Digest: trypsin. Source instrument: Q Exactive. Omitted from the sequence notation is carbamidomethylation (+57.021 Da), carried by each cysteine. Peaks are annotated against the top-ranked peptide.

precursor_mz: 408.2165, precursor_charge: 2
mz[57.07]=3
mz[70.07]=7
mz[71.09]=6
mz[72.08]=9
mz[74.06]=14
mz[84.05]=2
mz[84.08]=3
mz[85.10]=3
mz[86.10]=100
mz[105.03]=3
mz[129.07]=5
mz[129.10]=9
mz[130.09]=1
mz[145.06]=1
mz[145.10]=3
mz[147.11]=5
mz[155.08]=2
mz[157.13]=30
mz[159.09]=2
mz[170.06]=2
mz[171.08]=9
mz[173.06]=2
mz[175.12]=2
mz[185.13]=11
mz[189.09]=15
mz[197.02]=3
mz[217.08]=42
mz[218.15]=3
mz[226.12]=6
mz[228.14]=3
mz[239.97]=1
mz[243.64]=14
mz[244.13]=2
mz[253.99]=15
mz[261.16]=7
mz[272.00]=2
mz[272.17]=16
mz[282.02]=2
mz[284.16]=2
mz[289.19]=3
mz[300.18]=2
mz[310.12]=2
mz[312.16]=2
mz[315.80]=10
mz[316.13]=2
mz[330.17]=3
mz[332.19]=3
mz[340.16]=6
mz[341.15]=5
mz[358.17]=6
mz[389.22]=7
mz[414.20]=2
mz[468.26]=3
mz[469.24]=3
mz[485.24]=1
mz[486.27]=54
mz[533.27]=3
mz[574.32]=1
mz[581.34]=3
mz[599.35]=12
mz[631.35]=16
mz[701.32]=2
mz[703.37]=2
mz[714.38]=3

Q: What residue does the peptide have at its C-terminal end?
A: The residue is lysine (K).

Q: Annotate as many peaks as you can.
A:
* 147.11 = y1 +K
* 261.16 = y2 +N
* 332.19 = y3 +A
* 389.22 = y4 +G
* 486.27 = y5 +P
* 243.64 = y5^2
* 599.35 = y6 +L
* 300.18 = y6^2
* 714.38 = y7 +D
* 217.08 = b2 +TD
* 330.17 = b3 +L
* 129.10 = y1-H2O
* 130.09 = y1-NH3
* 469.24 = y5-NH3
* 312.16 = b3-H2O
* 74.06 = a1
* 189.09 = a2
* 129.07 = int. GA
* 155.08 = int. PG
* 226.12 = int. PGA
* 340.16 = int. PGAN
* 70.07 = imm P
* 84.08 = imm K-NH3
* 86.10 = imm L/I

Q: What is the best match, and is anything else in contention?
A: TDLPGANK
Probability correct: 99%
Competing matches: none close

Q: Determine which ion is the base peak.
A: The ion imm L/I gives the peak at m/z 86.10; it corresponds to the immonium ion of leucine or isoleucine.

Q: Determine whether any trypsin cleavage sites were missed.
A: There are none.

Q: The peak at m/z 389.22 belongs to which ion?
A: The ion observed at m/z 389.22 is y4. It represents the last 4 residues (GANK), charge 1+.